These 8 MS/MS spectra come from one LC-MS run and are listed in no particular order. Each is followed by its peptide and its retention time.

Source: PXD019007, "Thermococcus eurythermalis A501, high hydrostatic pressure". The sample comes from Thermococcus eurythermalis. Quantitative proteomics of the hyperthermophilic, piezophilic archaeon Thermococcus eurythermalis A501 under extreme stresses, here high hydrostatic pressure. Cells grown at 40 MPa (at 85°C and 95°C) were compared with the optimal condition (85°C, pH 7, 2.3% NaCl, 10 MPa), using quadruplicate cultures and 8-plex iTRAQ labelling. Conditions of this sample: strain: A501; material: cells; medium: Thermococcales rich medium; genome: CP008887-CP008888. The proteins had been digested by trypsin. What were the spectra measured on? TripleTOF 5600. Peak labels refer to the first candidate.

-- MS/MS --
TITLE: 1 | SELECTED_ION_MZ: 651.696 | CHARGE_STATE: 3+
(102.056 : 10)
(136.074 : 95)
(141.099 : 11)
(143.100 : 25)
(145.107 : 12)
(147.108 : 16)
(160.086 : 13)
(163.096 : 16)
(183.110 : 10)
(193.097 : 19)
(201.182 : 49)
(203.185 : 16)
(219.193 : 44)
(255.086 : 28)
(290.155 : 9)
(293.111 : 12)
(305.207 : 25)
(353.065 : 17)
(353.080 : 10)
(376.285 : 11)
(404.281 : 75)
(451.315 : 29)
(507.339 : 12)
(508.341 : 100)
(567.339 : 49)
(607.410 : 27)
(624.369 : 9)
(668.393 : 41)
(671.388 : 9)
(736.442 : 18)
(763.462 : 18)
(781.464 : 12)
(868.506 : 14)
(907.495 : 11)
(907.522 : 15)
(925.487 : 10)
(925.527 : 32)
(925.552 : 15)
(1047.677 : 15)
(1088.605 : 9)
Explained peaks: {"y1 +K[iTRAQ8plex]": 451.315, "y2 +G": 508.341, "y3 +V": 607.410, "y4 +E": 736.442, "b1 +[iTRAQ8plex]-V": 404.281, "b2 +Y": 567.339, "b3 +T": 668.393, "b4 +I": 781.464, "b5 +S": 868.506, "b6 +G": 925.527, "b7 +Y": 1088.605, "b4-18": 763.462, "b6-18": 907.522, "a1": 376.285, "internal YE": 293.111, "immonium E": 102.056, "immonium Y": 136.074}
Best candidate: [iTRAQ8plex]-VYTISGYEEVGK[iTRAQ8plex]
Est. probability: 99%
Retention time: 26.6 min

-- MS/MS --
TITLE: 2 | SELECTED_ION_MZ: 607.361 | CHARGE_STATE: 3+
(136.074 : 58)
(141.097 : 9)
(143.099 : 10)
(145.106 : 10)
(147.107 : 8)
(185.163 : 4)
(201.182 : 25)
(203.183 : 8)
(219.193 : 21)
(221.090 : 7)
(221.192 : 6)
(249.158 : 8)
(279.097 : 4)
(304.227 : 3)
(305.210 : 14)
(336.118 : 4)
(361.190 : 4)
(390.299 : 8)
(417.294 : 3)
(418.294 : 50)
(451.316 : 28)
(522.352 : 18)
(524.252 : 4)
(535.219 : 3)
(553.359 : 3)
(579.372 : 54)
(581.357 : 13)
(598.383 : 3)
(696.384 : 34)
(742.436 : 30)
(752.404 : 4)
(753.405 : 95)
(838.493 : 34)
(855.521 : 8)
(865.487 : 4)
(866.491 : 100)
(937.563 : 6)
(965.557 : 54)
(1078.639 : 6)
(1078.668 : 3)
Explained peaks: {"y1 +K[iTRAQ8plex]": 451.316, "y2 +A": 522.352, "y3 +G": 579.372, "y4 +Y": 742.436, "y5 +I": 855.521, "b1 +[iTRAQ8plex]-I": 418.294, "b2 +Y": 581.357, "b3 +D": 696.384, "b4 +G": 753.405, "b5 +L": 866.491, "b6 +V": 965.557, "b7 +I": 1078.639, "y5-17": 838.493, "y6-17": 937.563, "a1": 390.299, "a2": 553.359, "internal YG": 221.090, "internal YD": 279.097, "internal YDG": 336.118, "immonium Y": 136.074, "tag ion": 305.210}
Best candidate: [iTRAQ8plex]-IYDGLVIYGAK[iTRAQ8plex]
Est. probability: 99%
Retention time: 34.1 min

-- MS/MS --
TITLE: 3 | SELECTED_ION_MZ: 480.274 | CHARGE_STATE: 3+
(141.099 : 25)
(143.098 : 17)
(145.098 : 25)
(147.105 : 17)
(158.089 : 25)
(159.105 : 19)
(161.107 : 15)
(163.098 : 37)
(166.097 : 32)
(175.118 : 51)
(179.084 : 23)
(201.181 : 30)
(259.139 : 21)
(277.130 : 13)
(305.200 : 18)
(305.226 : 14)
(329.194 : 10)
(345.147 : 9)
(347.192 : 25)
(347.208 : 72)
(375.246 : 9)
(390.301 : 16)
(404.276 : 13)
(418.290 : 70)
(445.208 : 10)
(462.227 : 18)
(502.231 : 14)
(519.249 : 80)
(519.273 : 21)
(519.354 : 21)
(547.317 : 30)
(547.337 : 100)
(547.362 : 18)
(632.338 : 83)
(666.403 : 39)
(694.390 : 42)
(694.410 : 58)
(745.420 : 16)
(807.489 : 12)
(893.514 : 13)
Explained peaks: {"y1 +R": 175.118, "y3 +AT": 347.208, "y4 +D": 462.227, "y5 +G": 519.249, "y6 +L": 632.338, "y7 +I": 745.420, "b1 +[iTRAQ8plex]-I": 418.290, "b2 +E": 547.337, "b3 +F": 694.410, "b4 +I": 807.489, "y2-17": 259.139, "y3-18": 329.194, "y4-17": 445.208, "y5-17": 502.231, "a1": 390.301, "a2": 519.354, "a3": 666.403}
Best candidate: [iTRAQ8plex]-IEFILGDATR
Est. probability: 99%
Retention time: 41.5 min

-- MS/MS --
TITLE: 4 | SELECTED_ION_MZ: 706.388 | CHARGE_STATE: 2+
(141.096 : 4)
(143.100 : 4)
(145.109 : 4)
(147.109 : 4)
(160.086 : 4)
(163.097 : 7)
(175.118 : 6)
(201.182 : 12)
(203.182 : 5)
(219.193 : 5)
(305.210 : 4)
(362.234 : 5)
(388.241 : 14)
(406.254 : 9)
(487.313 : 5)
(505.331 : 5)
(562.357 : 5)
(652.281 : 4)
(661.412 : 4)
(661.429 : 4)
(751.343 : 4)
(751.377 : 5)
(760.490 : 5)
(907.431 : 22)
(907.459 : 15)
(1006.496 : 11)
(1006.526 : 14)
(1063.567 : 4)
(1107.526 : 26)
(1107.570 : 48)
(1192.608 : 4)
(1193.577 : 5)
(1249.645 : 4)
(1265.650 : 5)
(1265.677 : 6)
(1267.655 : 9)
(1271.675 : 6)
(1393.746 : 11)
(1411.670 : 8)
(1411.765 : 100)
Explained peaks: {"y1 +R": 175.118, "y6": 652.281, "y9 +GVV": 907.459, "y10 +V": 1006.526, "b1 +[iTRAQ8plex]-T": 406.254, "b2 +V": 505.331, "b3 +G": 562.357, "b4 +V": 661.412, "b5 +V": 760.490, "b2-18": 487.313}
Best candidate: [iTRAQ8plex]-TVGVVMTGMGR
Est. probability: 99%
Retention time: 23.8 min

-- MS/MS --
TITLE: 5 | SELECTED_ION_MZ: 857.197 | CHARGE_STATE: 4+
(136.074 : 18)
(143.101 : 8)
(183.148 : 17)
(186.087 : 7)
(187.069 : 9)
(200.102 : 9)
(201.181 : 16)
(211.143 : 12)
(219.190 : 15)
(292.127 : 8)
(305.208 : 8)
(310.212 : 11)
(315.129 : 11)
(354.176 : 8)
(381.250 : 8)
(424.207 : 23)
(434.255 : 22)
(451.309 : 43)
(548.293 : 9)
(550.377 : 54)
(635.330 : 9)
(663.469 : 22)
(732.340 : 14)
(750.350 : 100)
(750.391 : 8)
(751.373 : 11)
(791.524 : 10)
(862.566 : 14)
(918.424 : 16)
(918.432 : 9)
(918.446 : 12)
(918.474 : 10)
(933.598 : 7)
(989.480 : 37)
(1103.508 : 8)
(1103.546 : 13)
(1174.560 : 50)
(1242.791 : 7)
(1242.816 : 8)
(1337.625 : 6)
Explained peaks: {"y2 +VK[iTRAQ8plex]": 550.377, "y3 +I": 663.469, "y4 +Q": 791.524, "y5 +A": 862.566, "y6 +A": 933.598, "y9 +PIV": 1242.816, "b1 +[iTRAQ8plex]-E": 434.255, "b2 +N": 548.293, "b3 +S": 635.330, "b4 +D": 750.350, "b6 +PA": 918.446, "b7 +A": 989.480, "b9 +NA": 1174.560, "b10 +Y": 1337.625, "b4-18": 732.340, "internal PI-28": 183.148, "internal AN": 186.087, "internal GE": 187.069, "internal QA": 200.102, "internal PI": 211.143, "internal YQ": 292.127, "internal PIV": 310.212, "internal GEQ": 315.129, "internal PAAN": 354.176, "internal PIVA": 381.250, "immonium Y": 136.074}
Best candidate: [iTRAQ8plex]-ENSDPAANAYQAGEQGEFPIVAAQIVK[iTRAQ8plex]
Est. probability: 99%
Retention time: 35.6 min

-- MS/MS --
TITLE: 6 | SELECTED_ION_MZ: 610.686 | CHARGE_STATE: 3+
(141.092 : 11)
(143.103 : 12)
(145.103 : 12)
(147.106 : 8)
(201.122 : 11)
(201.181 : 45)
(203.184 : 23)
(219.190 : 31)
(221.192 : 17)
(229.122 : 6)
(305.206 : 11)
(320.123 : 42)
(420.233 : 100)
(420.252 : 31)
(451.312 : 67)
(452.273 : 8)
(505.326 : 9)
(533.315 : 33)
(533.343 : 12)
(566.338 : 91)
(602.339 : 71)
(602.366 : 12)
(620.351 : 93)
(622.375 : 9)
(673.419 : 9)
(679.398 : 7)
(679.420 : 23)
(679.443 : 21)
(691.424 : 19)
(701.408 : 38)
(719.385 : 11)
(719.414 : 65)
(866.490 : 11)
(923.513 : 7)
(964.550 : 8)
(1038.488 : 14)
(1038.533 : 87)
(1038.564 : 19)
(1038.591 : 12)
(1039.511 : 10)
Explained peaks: {"y1 +K[iTRAQ8plex]": 451.312, "y2 +D": 566.338, "y3 +L": 679.420, "y6 +GDL": 964.550, "b1 +[iTRAQ8plex]-D": 420.233, "b2 +I": 533.315, "b3 +S": 620.351, "b4 +V": 719.414, "b5 +F": 866.490, "b6 +G": 923.513, "b7 +D": 1038.533, "b3-18": 602.339, "b4-18": 701.408, "a2": 505.326, "a4": 691.424, "internal IS": 201.122, "internal FGD": 320.123}
Best candidate: [iTRAQ8plex]-DISVFGDLLDK[iTRAQ8plex]
Est. probability: 99%
Retention time: 40.4 min

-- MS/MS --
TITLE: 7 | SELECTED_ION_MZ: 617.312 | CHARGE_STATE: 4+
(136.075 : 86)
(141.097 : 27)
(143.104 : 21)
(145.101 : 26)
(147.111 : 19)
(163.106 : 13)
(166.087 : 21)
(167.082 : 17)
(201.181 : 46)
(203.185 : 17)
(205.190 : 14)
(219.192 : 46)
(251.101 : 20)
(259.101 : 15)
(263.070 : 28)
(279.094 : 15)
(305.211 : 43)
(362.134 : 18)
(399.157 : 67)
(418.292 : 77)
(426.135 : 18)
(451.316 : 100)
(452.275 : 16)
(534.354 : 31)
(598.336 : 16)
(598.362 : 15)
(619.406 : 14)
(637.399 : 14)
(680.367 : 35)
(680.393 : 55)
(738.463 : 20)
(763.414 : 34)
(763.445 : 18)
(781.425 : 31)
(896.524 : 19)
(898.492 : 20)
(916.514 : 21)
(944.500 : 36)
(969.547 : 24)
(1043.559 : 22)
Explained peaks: {"y1 +K[iTRAQ8plex]": 451.316, "y2 +M[Oxidation]": 598.362, "b1 +[iTRAQ8plex]-L": 418.292, "b3 +FD": 680.393, "b4 +T": 781.425, "b5 +Y": 944.500, "b6 +V": 1043.559, "y2-64": 534.354, "internal VM[Oxidation]D": 362.134, "internal M[Oxidation]DY": 426.135, "immonium Y": 136.075, "tag ion": 305.211}
Best candidate: [iTRAQ8plex]-LFDTYVM[Oxidation]DYTADIM[Oxidation]K[iTRAQ8plex]
Est. probability: 99%
Retention time: 40.6 min

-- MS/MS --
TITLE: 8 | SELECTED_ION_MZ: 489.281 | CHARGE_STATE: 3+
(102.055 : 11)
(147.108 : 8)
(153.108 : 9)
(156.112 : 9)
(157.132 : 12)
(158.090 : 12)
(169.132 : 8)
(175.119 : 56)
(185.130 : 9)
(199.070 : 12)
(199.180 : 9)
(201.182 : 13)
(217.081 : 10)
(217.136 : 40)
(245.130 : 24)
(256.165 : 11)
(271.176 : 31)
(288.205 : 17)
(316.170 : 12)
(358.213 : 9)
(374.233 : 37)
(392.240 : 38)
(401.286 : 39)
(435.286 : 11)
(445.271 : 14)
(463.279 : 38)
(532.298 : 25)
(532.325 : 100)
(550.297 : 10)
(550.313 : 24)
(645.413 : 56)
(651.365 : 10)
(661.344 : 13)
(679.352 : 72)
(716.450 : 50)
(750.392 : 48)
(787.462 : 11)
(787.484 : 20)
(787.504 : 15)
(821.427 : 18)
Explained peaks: {"y1 +R": 175.119, "y2 +L": 288.205, "y3 +I": 401.286, "y4 +M": 532.325, "y5 +I": 645.413, "y6 +A": 716.450, "y7 +A": 787.484, "b1 +[iTRAQ8plex]-S": 392.240, "b2 +A": 463.279, "b3 +S": 550.313, "b4 +E": 679.352, "b5 +A": 750.392, "b6 +A": 821.427, "y1-17": 158.090, "y2-17": 271.176, "b2-18": 445.271, "b3-18": 532.298, "b4-18": 661.344, "a2": 435.286, "a4": 651.365, "internal AI-28": 157.132, "internal AI": 185.130, "internal SE-18": 199.070, "internal SE": 217.081, "internal IM-28": 217.136, "internal IM": 245.130, "internal AAI": 256.165, "internal AIM": 316.170, "internal IMI": 358.213, "immonium E": 102.055}
Best candidate: [iTRAQ8plex]-SASEAAIMILR
Est. probability: 99%
Retention time: 31.2 min